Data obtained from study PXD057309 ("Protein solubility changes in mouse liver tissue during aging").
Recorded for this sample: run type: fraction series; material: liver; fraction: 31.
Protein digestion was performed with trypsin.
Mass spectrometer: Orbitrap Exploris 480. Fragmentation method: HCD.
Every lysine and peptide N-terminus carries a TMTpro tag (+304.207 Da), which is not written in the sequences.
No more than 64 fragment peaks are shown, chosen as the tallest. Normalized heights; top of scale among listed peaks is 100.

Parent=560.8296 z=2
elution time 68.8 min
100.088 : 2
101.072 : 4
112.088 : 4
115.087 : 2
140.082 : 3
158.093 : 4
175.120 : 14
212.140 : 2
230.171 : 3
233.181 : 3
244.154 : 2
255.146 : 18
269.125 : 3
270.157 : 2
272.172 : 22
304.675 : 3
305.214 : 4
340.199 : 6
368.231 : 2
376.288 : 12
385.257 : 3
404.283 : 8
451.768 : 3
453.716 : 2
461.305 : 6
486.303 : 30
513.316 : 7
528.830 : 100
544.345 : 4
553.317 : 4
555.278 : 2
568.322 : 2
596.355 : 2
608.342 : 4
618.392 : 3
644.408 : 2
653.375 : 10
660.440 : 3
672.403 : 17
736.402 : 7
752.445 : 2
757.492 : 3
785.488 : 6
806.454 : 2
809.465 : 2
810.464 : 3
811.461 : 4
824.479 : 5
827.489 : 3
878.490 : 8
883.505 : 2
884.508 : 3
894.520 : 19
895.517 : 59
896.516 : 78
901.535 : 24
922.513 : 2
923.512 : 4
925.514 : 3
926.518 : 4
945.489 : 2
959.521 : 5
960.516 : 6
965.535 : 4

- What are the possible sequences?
  VGM[Oxidation]QIPR
Chance of being right: 0.99

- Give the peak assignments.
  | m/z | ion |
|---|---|
| 101.072 | Imm-Q |
| 112.088 | Imm-R-NH3 |
| 158.093 | y1-NH3 |
| 175.120 | y1 |
| 255.146 | y2-NH3 |
| 272.172 | y2 |
| 305.214 | tag ion |
| 368.231 | y3-NH3 |
| 376.288 | a1 |
| 385.257 | y3 |
| 404.283 | b1 |
| 461.305 | b2 |
| 513.316 | y4 |
| 528.830 | prec-CH4SO++ |
| 544.345 | b3-CH4SO |
| 596.355 | y5-CH4SO |
| 608.342 | b3 |
| 653.375 | y6-CH4SO |
| 672.403 | b4-CH4SO |
| 736.402 | b4 |
| 785.488 | b5-CH4SO |

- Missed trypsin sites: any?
  None were missed.